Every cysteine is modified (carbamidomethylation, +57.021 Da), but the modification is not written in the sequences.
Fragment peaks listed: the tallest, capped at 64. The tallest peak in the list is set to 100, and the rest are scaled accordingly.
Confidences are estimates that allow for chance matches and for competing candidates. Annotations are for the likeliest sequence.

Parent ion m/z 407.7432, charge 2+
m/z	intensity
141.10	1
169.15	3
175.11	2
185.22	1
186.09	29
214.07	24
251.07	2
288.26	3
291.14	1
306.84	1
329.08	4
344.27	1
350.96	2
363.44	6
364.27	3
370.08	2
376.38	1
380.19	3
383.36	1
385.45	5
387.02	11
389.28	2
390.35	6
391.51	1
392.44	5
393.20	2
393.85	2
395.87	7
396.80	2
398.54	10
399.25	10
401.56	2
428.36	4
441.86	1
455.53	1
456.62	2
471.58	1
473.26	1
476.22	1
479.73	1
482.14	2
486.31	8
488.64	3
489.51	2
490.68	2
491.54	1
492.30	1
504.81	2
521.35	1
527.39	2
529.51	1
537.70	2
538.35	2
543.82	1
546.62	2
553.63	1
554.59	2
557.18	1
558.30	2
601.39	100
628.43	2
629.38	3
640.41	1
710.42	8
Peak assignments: 288.26 = y(2) +LR; 486.31 = y(4) +VV; 601.39 = y(5) +D; 214.07 = b(2) +NV; 329.08 = b(3) +D; 186.09 = a(2); 398.54 = precursor-H2O²⁺
Ranked matches:
- NVDVVLR [99%]
Mods: none; Elemental formula: C35H63N11O11; Matched intensity: 55%; Protein match: Uncharacterized protein (NWMN_1499, A0A0H3K8U2)

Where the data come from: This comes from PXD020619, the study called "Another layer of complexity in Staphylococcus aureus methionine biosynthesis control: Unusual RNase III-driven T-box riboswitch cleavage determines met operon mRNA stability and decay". The sample was obtained from Staphylococcus aureus subsp. aureus str. Newman. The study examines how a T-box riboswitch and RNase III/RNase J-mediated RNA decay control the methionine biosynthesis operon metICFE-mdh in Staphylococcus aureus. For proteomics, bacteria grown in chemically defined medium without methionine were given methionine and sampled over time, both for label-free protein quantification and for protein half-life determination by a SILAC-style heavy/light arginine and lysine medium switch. For digestion, trypsin was used. The data were collected using CID fragmentation. Fragments were measured at unit resolution, so match them within 0.5 m/z.